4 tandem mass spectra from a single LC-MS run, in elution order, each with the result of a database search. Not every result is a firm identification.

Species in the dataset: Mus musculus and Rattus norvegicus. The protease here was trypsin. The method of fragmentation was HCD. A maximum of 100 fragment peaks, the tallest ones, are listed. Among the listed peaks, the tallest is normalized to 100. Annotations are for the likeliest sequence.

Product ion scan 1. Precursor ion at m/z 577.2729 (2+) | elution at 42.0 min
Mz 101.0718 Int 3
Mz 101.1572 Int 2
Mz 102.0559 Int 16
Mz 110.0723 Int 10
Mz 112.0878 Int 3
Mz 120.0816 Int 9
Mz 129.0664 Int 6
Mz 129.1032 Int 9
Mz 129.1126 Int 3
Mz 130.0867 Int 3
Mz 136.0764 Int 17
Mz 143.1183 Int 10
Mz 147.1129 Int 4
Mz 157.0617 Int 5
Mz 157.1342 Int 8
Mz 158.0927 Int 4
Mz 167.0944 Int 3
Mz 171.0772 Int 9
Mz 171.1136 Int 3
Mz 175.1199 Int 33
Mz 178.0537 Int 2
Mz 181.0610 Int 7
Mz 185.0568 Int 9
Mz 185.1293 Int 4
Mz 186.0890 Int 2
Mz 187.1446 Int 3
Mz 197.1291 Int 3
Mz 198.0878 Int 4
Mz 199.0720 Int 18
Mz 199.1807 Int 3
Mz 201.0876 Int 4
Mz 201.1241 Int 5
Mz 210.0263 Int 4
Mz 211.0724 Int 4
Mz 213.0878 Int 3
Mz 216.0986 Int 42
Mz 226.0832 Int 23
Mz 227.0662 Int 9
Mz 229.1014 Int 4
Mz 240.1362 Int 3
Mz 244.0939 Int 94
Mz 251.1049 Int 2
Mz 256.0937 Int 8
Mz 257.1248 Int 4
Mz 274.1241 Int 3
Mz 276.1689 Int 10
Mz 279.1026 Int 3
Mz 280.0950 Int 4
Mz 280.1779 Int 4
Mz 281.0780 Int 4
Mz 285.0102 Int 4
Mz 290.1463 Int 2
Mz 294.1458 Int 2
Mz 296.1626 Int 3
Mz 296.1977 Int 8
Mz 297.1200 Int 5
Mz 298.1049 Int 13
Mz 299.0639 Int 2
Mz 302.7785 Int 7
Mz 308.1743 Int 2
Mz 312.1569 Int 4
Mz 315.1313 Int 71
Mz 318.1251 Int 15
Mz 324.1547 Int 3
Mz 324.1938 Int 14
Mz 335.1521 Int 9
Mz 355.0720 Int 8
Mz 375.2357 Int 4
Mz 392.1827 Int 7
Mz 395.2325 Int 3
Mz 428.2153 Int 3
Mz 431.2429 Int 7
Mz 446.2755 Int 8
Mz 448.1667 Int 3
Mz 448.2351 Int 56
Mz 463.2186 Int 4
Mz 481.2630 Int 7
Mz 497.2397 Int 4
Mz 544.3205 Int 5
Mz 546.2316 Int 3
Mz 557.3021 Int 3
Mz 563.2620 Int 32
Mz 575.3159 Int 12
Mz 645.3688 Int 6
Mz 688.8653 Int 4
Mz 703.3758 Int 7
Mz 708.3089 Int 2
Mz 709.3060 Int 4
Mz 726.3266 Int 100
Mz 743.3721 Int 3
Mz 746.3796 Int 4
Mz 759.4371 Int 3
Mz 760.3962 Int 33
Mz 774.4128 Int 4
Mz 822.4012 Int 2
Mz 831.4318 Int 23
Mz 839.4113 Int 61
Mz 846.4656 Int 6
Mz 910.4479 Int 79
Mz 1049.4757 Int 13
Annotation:
726.33 → y5
244.09 → b2
910.45 → y7
315.13 → b3
839.41 → y6
448.24 → y3
216.10 → a2
175.12 → y1
563.26 → y4
226.08 → b2-H2O
136.08 → imm(Y)
102.06 → imm(E)
318.13 → y2-NH3
298.10 → b3-NH3
227.07 → b2-NH3
335.15 → y2
157.13 → int(AI-CO)
392.18 → int(IYD)
297.12 → b3-H2O
709.31 → y5-NH3
185.13 → int(AI)
158.09 → y1-NH3
201.09 → int(EA)
463.22 → int(AIYD)
546.23 → y4-NH3
112.09 → imm(R-NH3)
428.22 → b4
129.11 → imm(R)
274.12 → int(IC[+57.0215])
708.31 → y5-H2O
Plausible peptides:
* NEAIYDIC[+57.0215]R: confident
Mass error: +6.8 ppm; Specificity: one end was not made by the enzyme

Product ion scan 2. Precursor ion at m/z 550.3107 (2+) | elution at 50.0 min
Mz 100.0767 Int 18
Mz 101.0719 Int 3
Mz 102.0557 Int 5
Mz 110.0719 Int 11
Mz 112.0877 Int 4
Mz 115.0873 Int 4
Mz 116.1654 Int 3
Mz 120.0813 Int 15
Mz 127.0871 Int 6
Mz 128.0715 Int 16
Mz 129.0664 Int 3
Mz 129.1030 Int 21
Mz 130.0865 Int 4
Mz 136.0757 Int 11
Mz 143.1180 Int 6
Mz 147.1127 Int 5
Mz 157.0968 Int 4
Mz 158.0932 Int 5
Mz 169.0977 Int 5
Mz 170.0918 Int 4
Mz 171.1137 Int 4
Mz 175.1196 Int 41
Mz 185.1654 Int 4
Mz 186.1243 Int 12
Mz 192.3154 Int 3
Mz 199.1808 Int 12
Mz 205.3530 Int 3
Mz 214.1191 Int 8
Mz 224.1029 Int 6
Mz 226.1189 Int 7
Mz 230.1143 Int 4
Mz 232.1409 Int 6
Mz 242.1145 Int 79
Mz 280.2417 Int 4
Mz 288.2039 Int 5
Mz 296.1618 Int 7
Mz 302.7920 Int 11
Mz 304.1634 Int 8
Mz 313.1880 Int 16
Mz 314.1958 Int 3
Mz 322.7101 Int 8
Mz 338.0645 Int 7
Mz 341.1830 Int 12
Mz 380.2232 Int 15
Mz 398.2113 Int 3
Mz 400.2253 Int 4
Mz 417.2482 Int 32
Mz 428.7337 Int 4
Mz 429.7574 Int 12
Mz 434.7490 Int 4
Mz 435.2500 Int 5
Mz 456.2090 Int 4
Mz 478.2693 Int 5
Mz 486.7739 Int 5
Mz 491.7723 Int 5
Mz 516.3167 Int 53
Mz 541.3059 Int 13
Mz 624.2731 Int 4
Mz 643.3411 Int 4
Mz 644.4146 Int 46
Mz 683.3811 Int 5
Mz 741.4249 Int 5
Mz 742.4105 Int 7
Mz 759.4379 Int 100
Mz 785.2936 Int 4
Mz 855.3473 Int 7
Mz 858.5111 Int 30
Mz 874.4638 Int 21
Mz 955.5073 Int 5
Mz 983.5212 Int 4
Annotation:
759.44 → y6
242.11 → b2
516.32 → y4
644.41 → y5
175.12 → y1
417.25 → y3
858.51 → y7
100.08 → a1
313.19 → a3
128.07 → b1
380.22 → y6++
541.31 → p-H2O++
429.76 → y7++
341.18 → b3
214.12 → a2
304.16 → y2
322.71 → y5++
742.41 → y6-NH3
224.10 → b2-H2O
102.06 → imm(E)
478.27 → y8-NH3++
486.77 → y8++
158.09 → y1-NH3
683.38 → b6
741.42 → y6-H2O
400.23 → y3-NH3
112.09 → imm(R-NH3)
456.21 → b4
314.20 → y5-NH3++
Plausible peptides:
* [+27.9949]-VNVDKVLER: probable
Mass error: +3.2 ppm

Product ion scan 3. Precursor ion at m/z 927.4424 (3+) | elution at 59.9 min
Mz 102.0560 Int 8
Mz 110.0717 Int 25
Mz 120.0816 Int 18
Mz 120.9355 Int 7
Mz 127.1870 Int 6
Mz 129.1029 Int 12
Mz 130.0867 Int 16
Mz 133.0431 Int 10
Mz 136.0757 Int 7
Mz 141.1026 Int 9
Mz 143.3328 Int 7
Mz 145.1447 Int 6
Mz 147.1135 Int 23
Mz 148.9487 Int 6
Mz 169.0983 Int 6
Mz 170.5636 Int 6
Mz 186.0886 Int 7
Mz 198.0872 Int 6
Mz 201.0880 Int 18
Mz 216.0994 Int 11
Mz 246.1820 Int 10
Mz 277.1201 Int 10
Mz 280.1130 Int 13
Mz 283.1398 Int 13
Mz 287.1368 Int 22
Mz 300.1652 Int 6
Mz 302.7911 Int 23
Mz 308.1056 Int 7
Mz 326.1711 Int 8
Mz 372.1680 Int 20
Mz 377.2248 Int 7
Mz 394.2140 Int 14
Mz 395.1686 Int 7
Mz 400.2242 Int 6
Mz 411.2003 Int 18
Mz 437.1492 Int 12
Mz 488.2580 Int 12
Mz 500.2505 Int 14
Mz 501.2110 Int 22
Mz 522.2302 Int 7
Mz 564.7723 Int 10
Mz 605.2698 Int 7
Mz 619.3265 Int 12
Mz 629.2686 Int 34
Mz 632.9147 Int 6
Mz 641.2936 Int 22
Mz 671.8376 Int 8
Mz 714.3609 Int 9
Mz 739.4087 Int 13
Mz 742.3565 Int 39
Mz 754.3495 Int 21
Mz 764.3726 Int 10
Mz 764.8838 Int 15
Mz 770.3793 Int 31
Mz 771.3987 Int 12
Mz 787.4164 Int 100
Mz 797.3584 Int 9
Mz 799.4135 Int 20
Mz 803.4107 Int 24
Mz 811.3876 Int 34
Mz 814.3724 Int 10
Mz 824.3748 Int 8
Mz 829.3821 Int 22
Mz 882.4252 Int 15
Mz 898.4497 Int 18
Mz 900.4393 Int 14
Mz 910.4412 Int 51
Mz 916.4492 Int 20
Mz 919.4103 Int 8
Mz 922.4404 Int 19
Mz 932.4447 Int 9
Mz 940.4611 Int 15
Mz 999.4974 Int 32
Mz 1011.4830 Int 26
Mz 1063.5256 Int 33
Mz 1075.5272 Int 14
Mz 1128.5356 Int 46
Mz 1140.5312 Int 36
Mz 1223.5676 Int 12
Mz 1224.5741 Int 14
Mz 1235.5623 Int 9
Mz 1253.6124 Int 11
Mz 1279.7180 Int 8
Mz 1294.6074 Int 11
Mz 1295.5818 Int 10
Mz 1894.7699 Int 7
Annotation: no ion series assigned
Plausible peptides: unknown

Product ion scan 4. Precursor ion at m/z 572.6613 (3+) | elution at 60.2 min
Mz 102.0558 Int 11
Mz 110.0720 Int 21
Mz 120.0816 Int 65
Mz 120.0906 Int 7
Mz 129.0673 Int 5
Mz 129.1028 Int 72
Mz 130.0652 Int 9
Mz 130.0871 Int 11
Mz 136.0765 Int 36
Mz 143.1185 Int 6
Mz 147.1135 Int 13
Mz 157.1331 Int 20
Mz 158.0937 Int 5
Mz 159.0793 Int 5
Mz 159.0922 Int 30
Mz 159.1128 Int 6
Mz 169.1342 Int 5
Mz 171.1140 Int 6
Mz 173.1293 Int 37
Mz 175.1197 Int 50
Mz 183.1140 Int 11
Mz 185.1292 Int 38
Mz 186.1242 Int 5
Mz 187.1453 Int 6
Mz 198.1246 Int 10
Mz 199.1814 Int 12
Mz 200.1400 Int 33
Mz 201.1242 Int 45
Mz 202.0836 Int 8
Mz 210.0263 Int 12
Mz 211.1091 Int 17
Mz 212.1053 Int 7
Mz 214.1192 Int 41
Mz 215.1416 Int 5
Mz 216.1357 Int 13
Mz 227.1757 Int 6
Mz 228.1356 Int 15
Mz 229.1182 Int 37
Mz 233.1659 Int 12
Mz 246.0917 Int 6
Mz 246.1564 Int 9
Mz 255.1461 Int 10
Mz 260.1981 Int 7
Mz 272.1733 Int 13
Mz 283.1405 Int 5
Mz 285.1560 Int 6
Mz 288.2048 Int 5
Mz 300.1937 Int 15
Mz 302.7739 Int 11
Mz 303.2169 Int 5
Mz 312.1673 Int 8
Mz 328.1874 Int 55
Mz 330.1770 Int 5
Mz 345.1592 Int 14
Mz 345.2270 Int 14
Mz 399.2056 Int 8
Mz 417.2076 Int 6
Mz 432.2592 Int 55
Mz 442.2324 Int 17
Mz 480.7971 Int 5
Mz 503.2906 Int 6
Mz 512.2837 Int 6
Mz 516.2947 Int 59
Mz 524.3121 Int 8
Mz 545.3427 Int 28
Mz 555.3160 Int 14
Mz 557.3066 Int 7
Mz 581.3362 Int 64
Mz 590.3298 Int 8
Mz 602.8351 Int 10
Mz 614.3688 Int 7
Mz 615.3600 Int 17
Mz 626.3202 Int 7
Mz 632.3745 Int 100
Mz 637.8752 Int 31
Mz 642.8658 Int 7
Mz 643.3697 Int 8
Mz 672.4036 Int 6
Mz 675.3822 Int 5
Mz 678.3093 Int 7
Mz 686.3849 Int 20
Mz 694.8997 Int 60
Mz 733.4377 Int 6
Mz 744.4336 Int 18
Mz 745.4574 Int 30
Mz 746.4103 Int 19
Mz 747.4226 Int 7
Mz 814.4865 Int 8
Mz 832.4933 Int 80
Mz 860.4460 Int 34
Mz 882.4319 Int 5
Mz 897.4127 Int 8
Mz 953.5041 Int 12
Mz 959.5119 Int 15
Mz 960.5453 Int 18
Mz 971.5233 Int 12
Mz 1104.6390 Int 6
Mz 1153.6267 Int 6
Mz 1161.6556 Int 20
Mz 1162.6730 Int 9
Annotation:
632.37 → y6
832.49 → y8
581.34 → y12++
694.90 → y14++
432.26 → y4
328.19 → b3
175.12 → y1
201.12 → a2
214.12 → int(VN)
229.12 → b2
200.14 → int(NL-CO)
637.88 → y13++
745.46 → y7
545.34 → y5
1161.66 → y12
686.38 → b14++
744.43 → y15++
211.11 → b2-H2O
442.23 → b4
228.14 → int(NL)
300.19 → a3
345.23 → y3
555.32 → b5
216.14 → int(SK)
953.50 → b10-H2O
971.52 → b10
198.12 → int(SK-H2O)
246.16 → y2
202.08 → int(GGS)
524.31 → y10++
643.37 → b13++ 13C
814.49 → y8-H2O
642.87 → b13++
614.37 → y6-H2O
171.11 → int(LG)
143.12 → int(LG-CO)
285.16 → int(NLG)
1153.63 → b12-H2O
1104.64 → y11
480.80 → y9++
158.09 → y1-NH3
186.12 → int(VN-CO)
330.18 → int(GGSK)
Plausible peptides:
* [+27.9949]-SLVNLGGSKSISISVAR: probable
Mass error: +2.5 ppm; Taxon: Homo sapiens